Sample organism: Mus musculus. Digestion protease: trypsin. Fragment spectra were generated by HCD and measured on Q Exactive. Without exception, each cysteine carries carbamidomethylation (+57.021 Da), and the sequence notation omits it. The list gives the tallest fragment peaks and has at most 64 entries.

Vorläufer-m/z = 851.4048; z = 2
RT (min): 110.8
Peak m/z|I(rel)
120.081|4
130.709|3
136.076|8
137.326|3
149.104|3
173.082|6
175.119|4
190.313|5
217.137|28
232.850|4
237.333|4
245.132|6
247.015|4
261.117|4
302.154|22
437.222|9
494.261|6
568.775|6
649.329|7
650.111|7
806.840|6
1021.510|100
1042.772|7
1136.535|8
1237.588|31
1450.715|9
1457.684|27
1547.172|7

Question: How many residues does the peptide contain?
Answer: Residues: 14.

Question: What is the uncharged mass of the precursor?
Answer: (m/z − 1.00728) × 2 = 1700.795 Da.

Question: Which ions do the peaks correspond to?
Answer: 1021.510 y8, 1237.588 y10, 217.137 a2, 1457.684 y12, 302.154 b3, 136.076 immonium Y, 1136.535 y9, 649.329 y5, 245.132 b2, 568.775 y9^2, 175.119 y1, 120.081 immonium F

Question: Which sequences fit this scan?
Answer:
1. MLGYTDPQFTELMR [very strong]

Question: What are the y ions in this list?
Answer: y1, y5, y8, y9, y10 and y12.

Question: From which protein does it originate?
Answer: Citrate synthase, mitochondrial (Cs, Q9CZU6), residues 243 to 256 (other genes whose proteins hold it: 1).